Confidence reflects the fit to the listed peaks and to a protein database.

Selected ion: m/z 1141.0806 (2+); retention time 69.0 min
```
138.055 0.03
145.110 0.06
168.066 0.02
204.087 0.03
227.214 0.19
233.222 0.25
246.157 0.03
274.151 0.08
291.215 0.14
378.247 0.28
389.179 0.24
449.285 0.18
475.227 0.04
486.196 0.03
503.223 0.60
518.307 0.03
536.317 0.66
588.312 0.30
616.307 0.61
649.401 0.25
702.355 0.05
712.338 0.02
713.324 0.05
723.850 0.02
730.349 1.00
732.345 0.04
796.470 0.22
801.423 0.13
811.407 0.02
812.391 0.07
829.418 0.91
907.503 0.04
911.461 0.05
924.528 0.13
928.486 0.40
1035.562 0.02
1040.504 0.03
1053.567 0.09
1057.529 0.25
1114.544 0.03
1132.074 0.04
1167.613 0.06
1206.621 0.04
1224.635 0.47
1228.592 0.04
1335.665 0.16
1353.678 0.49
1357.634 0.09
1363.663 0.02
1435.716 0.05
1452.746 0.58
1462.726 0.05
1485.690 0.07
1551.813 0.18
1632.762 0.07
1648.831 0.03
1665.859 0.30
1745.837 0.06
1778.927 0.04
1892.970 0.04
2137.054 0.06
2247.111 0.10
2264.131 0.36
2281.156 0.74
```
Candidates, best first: {"(+144.10)-EDNINVVEGNEQFISASK(+144.10)": "99%"}
Mods: an iTRAQ 4-plex tag on the N-terminus and an iTRAQ 4-plex tag on K18 | Theoretical neutral mass: 2280.1477 Da | Mass error: -0.5 ppm | Explained intensity: 90% | From protein: Serine protease 1 (PRSS1, P00760) | Residues: 75-92 | Protein's organism: Bos taurus | Neutral mass: 2280.147 Da | Cleavage: one end was not made by the enzyme
Peak annotations:
```
138.055 0.03 none
145.110 0.06 whole tag
168.066 0.02 none
204.087 0.03 none
227.214 0.19 none
233.222 0.25 none
246.157 0.03 a1
274.151 0.08 b1
291.215 0.14 y1
378.247 0.28 y2
389.179 0.24 b2
449.285 0.18 y3
475.227 0.04 a3
486.196 0.03 b3-NH3
503.223 0.60 b3
518.307 0.03 y4-H2O
536.317 0.66 y4
588.312 0.30 a4
616.307 0.61 b4
649.401 0.25 y5
702.355 0.05 a5
712.338 0.02 b5-H2O
713.324 0.05 b5-NH3
723.850 0.02 none
730.349 1.00 b5
732.345 0.04 none
796.470 0.22 y6
801.423 0.13 a6
811.407 0.02 b6-H2O
812.391 0.07 b6-NH3
829.418 0.91 b6
907.503 0.04 y7-NH3
911.461 0.05 b7-NH3
924.528 0.13 y7
928.486 0.40 b7
1035.562 0.02 y8-H2O
1040.504 0.03 b8-NH3
1053.567 0.09 y8
1057.529 0.25 b8
1114.544 0.03 b9
1132.074 0.04 p-H2O++
1167.613 0.06 y9
1206.621 0.04 y10-H2O
1224.635 0.47 y10
1228.592 0.04 b10
1335.665 0.16 y11-H2O
1353.678 0.49 y11
1357.634 0.09 b11
1363.663 0.02 none
1435.716 0.05 y12-NH3
1452.746 0.58 y12
1462.726 0.05 none
1485.690 0.07 b12
1551.813 0.18 y13
1632.762 0.07 b13
1648.831 0.03 y14-NH3
1665.859 0.30 y14
1745.837 0.06 b14
1778.927 0.04 y15
1892.970 0.04 y16
2137.054 0.06 none
2247.111 0.10 none
2264.131 0.36 none
2281.156 0.74 p
```

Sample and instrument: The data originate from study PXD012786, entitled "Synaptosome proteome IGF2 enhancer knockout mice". The specimen is from Mus musculus. Sample conditions: strain: 129S1 background; material: striatal synaptosomes; itraq channels: wild type and Igf2 enhancer knockout striatum pools. Protease for the digest: trypsin. MS/MS acquired on Q Exactive.